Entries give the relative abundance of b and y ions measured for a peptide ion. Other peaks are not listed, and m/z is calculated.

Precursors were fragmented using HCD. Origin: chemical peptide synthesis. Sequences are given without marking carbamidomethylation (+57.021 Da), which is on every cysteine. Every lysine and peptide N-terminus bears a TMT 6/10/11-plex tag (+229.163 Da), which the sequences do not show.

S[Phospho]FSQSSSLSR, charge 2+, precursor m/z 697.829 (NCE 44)
175.119, 100.0 (y(1))
262.151, 20.0 (y(2))
375.235, 10.0 (y(3))
397.169, 16.0 (b(1))
549.299, 14.0 (y(5))
631.269, 2.0 (b(3))
636.331, 21.0 (y(6))
759.328, 4.0 (b(4))
764.390, 9.0 (y(7))
851.422, 19.0 (y(8))
998.490, 14.0 (y(9))

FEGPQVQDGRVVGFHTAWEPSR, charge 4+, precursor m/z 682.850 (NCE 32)
175.119, 13.8 (y(1))
359.204, 41.4 (y(3))
488.246, 20.7 (y(4))
492.238, 13.8 (y(8)++)
506.281, 10.3 (b(2))
533.611, 6.9 (y(14)+++)
563.303, 24.1 (b(3))
628.330, 27.6 (b(15)+++)
647.662, 17.2 (y(17)+++)
662.013, 44.8 (b(16)+++)
672.349, 10.3 (b(10)++)
674.326, 75.9 (y(5))
685.692, 17.2 (b(17)+++)
721.883, 3.4 (b(11)++)
741.707, 3.4 (y(20)+++)
745.363, 51.7 (y(6))
771.417, 6.9 (b(12)++)
784.721, 6.9 (y(21)+++)
788.414, 13.8 (b(5))
799.913, 34.5 (y(14)++)
846.410, 51.7 (y(7))
857.426, 6.9 (y(15)++)
873.462, 100.0 (b(14)++)
887.482, 3.4 (b(6))
921.456, 10.3 (y(16)++)
941.992, 10.3 (b(15)++)
970.990, 6.9 (y(17)++)
1130.568, 6.9 (b(8))

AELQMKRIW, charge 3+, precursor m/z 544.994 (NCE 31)
205.097, 30.9 (y(1))
301.207, 17.3 (b(1))
318.181, 9.9 (y(2))
430.250, 72.8 (b(2))
481.794, 9.9 (y(5)++)
543.334, 58.0 (b(3))
580.349, 58.0 (b(6)++)
602.365, 100.0 (y(7)++)
666.887, 29.6 (y(8)++)
671.393, 43.2 (b(4))

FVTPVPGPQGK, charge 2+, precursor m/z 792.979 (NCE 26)
376.276, 3.0 (y(1))
377.239, 20.0 (b(1))
406.745, 11.0 (y(6)++)
433.297, 7.0 (y(2))
476.307, 28.0 (b(2))
504.806, 2.0 (y(8)++)
555.329, 3.0 (y(9)++)
577.355, 49.0 (b(3))
658.409, 8.0 (y(4))
674.407, 1.0 (b(4))
715.430, 5.0 (y(5))
773.476, 52.0 (b(5))
812.483, 100.0 (y(6))
911.551, 3.0 (y(7))
927.550, 3.0 (b(7))
1008.604, 42.0 (y(8))
1109.652, 18.0 (y(9))
1152.661, 2.0 (b(9))
1208.720, 9.0 (y(10))

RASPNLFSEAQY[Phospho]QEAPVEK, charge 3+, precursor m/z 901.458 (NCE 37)
351.223, 8.0 (y(4)++)
376.276, 37.0 (y(1))
378.222, 5.0 (b(5)++)
386.271, 5.0 (b(1))
434.764, 9.0 (b(6)++)
505.318, 28.0 (y(2))
508.298, 8.0 (b(7)++)
544.340, 5.0 (b(3))
551.814, 9.0 (b(8)++)
604.387, 10.0 (y(3))
616.335, 23.0 (b(9)++)
651.854, 16.0 (b(10)++)
701.440, 80.0 (y(4))
715.883, 25.0 (b(11)++)
755.436, 6.0 (b(5))
772.477, 25.0 (y(5))
837.398, 9.0 (b(12)++)
868.520, 7.0 (b(6))
901.519, 100.0 (y(6))
965.949, 8.0 (b(14)++)
1001.467, 5.0 (b(15)++)
1015.589, 6.0 (b(7))
1029.578, 4.0 (y(7))
1231.663, 10.0 (b(9))
1272.607, 3.0 (y(8))
1302.700, 8.0 (b(10))
1430.759, 3.0 (b(11))

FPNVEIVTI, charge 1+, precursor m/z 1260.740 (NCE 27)
377.239, 53.0 (b(1))
474.291, 2.0 (b(2))
588.334, 12.0 (b(3))
687.403, 31.0 (b(4))
816.445, 67.0 (b(5))
884.509, 28.0 (y(8))
929.529, 96.0 (b(6))
1028.598, 100.0 (b(7))
1129.646, 42.0 (b(8))

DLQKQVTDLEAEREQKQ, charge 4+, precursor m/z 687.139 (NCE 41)
345.197, 71.4 (b(1))
458.281, 30.3 (b(2))
459.272, 33.9 (y(5)++)
472.302, 39.3 (b(4)++)
536.332, 53.6 (b(5)++)
559.312, 33.9 (y(7)++)
585.866, 21.4 (b(6)++)
586.340, 39.3 (b(3))
623.833, 7.1 (y(8)++)
636.390, 10.7 (b(7)++)
680.375, 35.7 (y(9)++)
693.903, 100.0 (b(8)++)
750.445, 16.1 (b(9)++)
788.412, 8.9 (y(11)++)
801.120, 7.1 (y(16)+++)
814.967, 17.9 (b(10)++)
837.947, 8.9 (y(12)++)
850.485, 7.1 (b(11)++)
917.537, 12.5 (y(5))
1046.579, 8.9 (y(6))
1117.616, 12.5 (y(7))
1246.659, 7.1 (y(8))

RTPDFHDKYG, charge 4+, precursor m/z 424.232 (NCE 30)
193.639, 4.0 (b(1)++)
239.103, 16.0 (y(2))
244.163, 4.0 (b(2)++)
328.514, 32.0 (b(6)+++)
350.203, 100.0 (b(4)++)
366.856, 99.0 (b(7)+++)
403.203, 1.0 (y(8)+++)
423.737, 40.0 (b(5)++)
424.727, 79.0 (y(5)++)
485.942, 59.0 (b(8)+++)
492.267, 30.0 (b(6)++)
498.261, 13.0 (y(6)++)
549.780, 31.0 (b(7)++)
555.775, 2.0 (y(7)++)
596.361, 21.0 (y(3))
604.301, 4.0 (y(8)++)
699.399, 2.0 (b(4))
711.387, 17.0 (y(4))
846.467, 2.0 (b(5))